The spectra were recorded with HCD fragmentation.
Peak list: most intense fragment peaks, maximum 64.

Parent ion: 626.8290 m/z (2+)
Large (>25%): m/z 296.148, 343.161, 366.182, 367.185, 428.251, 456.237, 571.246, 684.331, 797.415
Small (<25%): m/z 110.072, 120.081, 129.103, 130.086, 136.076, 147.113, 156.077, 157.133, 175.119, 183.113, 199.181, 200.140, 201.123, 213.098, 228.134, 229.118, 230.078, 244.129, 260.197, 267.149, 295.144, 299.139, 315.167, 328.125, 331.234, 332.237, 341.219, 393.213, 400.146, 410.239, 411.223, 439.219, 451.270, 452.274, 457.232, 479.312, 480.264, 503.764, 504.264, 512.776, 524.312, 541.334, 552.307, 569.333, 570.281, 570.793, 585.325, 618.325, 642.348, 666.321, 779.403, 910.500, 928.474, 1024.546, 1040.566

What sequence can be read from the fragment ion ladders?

For the precursor at m/z 626.8290 in charge state 2+, the neutral mass is 1251.643 Da.

The y ladder begins at 19.018 (water plus a proton) and is read from the C-terminus:
y1 156.077: +137.059 = H
y2 213.098: +57.021 = G
y3 328.125: +115.027 = D
y5 571.246: +243.121 = maybe D + K, or R + S; order not shown
y6 684.331: +113.085 = L/I
y7 797.415: +113.084 = L/I
y8 910.500: +113.085 = L/I
y9 1024.546: +114.046 = N
MH+ - last y ion: 228.10 = maybe D + L/I, or E + V, or M + P, or N + N; order not shown

b fragments, read from the N-terminus, starting with one proton (1.007):
b2 229.118: +228.111 = maybe D + L/I, or E + V, or M + P; order not shown
b3 343.161: +114.043 = N
b5 569.333: +226.172 = possibly L/I + L/I
b(n) 1040.566: +471.233 = a gap of unknown composition
Last b -> MH+ - H2O (whole peptide): 194.07 = maybe G + H; order not shown

That gives (228.111 Da)NLLL(243.121 Da)DGH; these steps do not settle the rest. Each L may be isoleucine.

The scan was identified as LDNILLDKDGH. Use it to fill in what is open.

LD weighs 228.111, for the gap of 228.111.
DK weighs 243.122, for the gap of 243.121.
Peptide mass: 1251.646 Da (calculated).

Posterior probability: 99%
Annotation: 797.415 is y7, 343.161 is b3, 684.331 is y6, 571.246 is y5, 213.098 is y2, 200.140 is NI-CO internal, 229.118 is b2, 156.077 is y1, 328.125 is y3, 512.776 is y9++, 910.500 is y8, 230.078 is DN internal, 779.403 is y7-H2O, 110.072 is imm. H, 201.123 is a2, 228.134 is NI internal, 569.333 is b5, 1024.546 is y9, 666.321 is y6-H2O, 315.167 is a3, 504.264 is y9-NH3++, 244.129 is DK internal, 541.334 is a5, 439.219 is b4-NH3, 552.307 is b5-NH3, 1040.566 is b9, 341.219 is NIL internal